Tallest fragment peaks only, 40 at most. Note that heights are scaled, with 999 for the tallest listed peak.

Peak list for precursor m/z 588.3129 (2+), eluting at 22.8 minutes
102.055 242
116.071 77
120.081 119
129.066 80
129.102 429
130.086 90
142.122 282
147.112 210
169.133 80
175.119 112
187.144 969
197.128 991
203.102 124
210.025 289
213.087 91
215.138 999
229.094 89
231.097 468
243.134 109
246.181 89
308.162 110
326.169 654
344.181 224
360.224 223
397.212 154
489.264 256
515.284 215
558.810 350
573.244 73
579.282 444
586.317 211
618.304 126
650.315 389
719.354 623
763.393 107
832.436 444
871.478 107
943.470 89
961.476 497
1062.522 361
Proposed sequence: unidentified
Neutral mass: 1174.611 Da

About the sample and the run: organism=Homo sapiens. Conditions of this sample: strain: 5-8F nasopharyngeal carcinoma cell line; material: cell lysate; health: nasopharyngeal carcinoma; extract: anti-EphA2 co-immunoprecipitate, SDS-PAGE in-gel tryptic digest. The proteins had been digested by trypsin. Recorded with HCD fragmentation (instrument: Q Exactive).